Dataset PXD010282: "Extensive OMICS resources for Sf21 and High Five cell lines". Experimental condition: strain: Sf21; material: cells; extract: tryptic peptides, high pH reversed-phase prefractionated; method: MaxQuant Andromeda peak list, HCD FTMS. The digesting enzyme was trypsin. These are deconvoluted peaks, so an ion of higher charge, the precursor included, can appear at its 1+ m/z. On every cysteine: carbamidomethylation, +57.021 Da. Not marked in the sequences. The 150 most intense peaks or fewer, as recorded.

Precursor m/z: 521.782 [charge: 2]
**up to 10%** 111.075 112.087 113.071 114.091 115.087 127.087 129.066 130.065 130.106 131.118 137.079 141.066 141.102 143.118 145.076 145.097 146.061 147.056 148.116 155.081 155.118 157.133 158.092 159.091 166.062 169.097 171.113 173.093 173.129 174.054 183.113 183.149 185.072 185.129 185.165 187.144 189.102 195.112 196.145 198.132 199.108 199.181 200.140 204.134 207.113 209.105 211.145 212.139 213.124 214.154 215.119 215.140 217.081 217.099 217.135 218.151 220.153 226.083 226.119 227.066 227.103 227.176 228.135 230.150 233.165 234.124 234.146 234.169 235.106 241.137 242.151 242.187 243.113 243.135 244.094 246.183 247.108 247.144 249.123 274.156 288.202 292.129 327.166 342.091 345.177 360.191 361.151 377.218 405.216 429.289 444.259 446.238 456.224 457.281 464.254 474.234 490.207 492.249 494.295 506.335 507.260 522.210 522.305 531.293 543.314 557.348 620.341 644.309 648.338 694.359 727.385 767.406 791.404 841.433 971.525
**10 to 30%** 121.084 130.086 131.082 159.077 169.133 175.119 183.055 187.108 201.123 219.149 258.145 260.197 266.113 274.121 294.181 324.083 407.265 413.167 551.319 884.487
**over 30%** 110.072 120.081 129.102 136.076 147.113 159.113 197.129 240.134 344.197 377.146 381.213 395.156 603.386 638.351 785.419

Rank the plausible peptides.
  ASVFSGLSFK, probability 99%

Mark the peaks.
y1+ 147.11
y2+ 294.18
y3+ 381.21
y4+ 494.30
y5+ 551.32
y6+ 638.35
y7+ 785.42
y8+ 884.49
y9+ 971.53
b2+ 159.08
b3+ 258.15
b4+ 405.22
b5+ 492.25
y1-H2O+ 129.10
y1-NH3+ 130.09
y6-H2O+ 620.34
y7-H2O+ 767.41
b2-H2O+ 141.07
b3-H2O+ 240.13
b5-H2O+ 474.23
a2+ 131.08
a3+ 230.15
a4+ 377.22
a5+ 464.25
internal-GL-CO 143.12
internal-SV-CO 159.11
internal-SV-H2O 169.10
internal-GL 171.11
internal-LS-CO 173.13
internal-LS-H2O 183.11
internal-SV 187.11
internal-LS 201.12
internal-FS-CO 207.11
internal-FS-H2O 217.10
internal-VF-CO 219.15
internal-FS 235.11
internal-VF 247.14
internal-FSG-H2O 274.12
internal-FSG 292.13
internal-SGLS 345.18
imm F 120.08
imm F 13C 121.08
y1-H2O+ 13C 130.11
y1+ 13C 148.12
internal-VF-CO 13C 220.15
b3-H2O+ 13C 241.14

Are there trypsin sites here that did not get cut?
None present.

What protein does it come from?
E3 SUMO-protein ligase RanBP2 (LOC118263103, A0A9R0EG43, Spodoptera frugiperda), residues 1460 to 1469; the same sequence is also encoded elsewhere (other genes: 1).

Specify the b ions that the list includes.
b2, b3, b4 and b5.